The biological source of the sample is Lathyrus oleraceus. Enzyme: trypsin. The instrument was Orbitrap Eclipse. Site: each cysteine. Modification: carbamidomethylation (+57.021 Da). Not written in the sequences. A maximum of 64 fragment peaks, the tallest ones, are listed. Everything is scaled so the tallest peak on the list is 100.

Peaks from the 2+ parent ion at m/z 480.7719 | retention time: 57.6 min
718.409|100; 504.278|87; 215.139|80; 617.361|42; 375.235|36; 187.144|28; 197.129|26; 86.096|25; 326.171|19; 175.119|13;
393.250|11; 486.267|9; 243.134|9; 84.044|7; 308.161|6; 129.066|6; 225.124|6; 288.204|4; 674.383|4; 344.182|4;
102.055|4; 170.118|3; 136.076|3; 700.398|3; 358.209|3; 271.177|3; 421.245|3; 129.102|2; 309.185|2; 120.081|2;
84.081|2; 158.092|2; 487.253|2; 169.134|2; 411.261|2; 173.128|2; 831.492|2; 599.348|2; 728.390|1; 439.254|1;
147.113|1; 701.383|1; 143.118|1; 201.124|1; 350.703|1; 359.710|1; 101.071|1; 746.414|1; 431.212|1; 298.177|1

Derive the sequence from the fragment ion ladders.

The precursor appears at m/z 480.7719 with charge 2+; its neutral mass is 959.529 Da.

y series, reading in from the C-terminus, initial value water plus a proton (19.018):
y1 175.119: +156.101 = R
y2 288.204: +113.085 = L/I
y3 375.235: +87.031 = S
y4 504.278: +129.043 = E
y5 617.361: +113.083 = L/I
y6 718.409: +101.048 = T
y7 831.492: +113.083 = L/I
Delta (MH+ - last y): 129.04 = E

b series from the N-terminal end, starting value H+ (1.007):
b2 243.134: +242.127 = a gap, perhaps E + L/I, or K + N
b3 344.182: +101.048 = T

The peptide comes out as EITLESLR, calculated mass 959.529 Da. Telling L from I takes more than these masses.

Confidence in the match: 0.99
Ions assigned:
84.044 → immonium E-H2O
86.096 → immonium L/I
102.055 → a1
158.092 → y1-NH3
173.128 → internal SL-CO
175.119 → y1
201.124 → internal SL
215.139 → a2
225.124 → b2-H2O
243.134 → b2
271.177 → y2-NH3
288.204 → y2
309.185 → y5^2+
326.171 → b3-H2O
344.182 → b3
350.703 → y6-H2O^2+
358.209 → y3-NH3
359.710 → y6^2+
375.235 → y3
431.212 → internal TLES
439.254 → b4-H2O
486.267 → y4-H2O
487.253 → y4-NH3
504.278 → y4
599.348 → y5-H2O
617.361 → y5
700.398 → y6-H2O
701.383 → y6-NH3
718.409 → y6
831.492 → y7